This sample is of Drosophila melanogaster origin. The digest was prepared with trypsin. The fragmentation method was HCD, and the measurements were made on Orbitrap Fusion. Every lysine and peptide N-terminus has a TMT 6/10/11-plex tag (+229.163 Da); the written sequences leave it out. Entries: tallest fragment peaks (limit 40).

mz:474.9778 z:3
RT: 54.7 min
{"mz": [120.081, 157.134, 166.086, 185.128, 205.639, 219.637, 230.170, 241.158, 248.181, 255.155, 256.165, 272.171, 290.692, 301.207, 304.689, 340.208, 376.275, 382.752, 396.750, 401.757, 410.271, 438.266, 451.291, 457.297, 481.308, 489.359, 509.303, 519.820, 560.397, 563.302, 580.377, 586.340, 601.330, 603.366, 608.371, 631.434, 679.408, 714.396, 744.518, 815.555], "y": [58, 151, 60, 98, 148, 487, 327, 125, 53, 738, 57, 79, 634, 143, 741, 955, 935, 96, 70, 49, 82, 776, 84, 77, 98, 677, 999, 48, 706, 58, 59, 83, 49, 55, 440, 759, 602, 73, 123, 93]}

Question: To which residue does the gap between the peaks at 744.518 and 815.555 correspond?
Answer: Gap 71.037: alanine (A), residue mass 71.037.

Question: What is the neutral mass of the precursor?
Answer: The expression (m/z − 1.00728) × 3 evaluates to 1421.912 Da.

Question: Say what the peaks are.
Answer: 376.28 y1; 489.36 y2; 560.40 y3; 631.43 y4; 744.52 y5; 815.56 y6; 301.21 b1; 438.27 b2; 219.64 b2^2; 509.30 b3; 255.16 b3^2; 608.37 b4; 304.69 b4^2; 679.41 b5; 340.21 b5^2; 396.75 b6^2; 410.27 a2; 481.31 a3; 580.38 a4; 157.13 internal AI-28; 185.13 internal AI; 256.17 internal AIA; 230.17 intact tag

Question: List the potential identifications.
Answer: {"AHAVAIAALK": "99%"}

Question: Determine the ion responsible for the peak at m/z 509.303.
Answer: At m/z 509.303: b3, corresponding to the first 3 residues (AHA), charge 1+.